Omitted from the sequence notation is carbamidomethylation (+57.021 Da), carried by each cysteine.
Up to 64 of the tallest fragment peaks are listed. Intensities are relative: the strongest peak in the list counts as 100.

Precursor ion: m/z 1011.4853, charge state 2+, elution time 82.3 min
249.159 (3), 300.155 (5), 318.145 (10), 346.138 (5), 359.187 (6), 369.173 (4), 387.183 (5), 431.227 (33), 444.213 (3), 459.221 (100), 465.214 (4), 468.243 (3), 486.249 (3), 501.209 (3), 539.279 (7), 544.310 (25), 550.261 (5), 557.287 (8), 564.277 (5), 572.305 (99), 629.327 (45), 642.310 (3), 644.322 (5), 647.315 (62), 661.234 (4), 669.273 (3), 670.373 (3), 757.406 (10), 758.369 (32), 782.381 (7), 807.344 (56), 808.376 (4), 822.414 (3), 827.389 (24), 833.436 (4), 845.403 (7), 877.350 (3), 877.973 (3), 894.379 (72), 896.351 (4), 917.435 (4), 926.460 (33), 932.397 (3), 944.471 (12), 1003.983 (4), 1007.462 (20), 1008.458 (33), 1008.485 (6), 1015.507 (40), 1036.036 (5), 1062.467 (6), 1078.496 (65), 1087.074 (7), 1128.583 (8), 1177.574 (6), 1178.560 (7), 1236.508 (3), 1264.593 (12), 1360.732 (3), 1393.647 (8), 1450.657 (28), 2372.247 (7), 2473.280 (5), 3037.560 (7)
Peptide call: [-17.0265]-QAYLIGESVALSCPSGMQK
Estimated confidence: secure
Modified residues: cyclisation to pyroglutamate on the N-terminus | Elemental formula: C87H140N22O29S2 | Precursor error: -1.9 ppm | Share of listed intensity explained: 81% | Bonds covered: 12 of 18 | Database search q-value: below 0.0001 | Neutral mass: 2020.956 Da
Peak assignments: 459.22 = b4 | 572.31 = b5 | 894.38 = y8 | 1078.50 = y10 | 647.32 = y6 | 807.34 = y7 | 629.33 = b6 | 1015.51 = b10 | 431.23 = a4 | 926.46 = b9-18 | 758.37 = b7 | 1450.66 = y14 | 544.31 = a5 | 827.39 = b8-18 | 1007.46 = y9 | 944.47 = b9 | 1264.59 = y12 | 318.15 = a3 | 1128.58 = b11 | 1393.65 = y13 | 782.38 = y15(2+) | 845.40 = b8 | 1177.57 = y11 | 550.26 = y5 | 387.18 = internal-IGES | 300.16 = internal-IGE | 346.14 = b3 | 501.21 = internal-PSGMQ | 877.35 = y8-17

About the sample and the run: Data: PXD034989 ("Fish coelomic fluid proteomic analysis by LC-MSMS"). Protease for the digest: trypsin. Acquired on timsTOF Pro.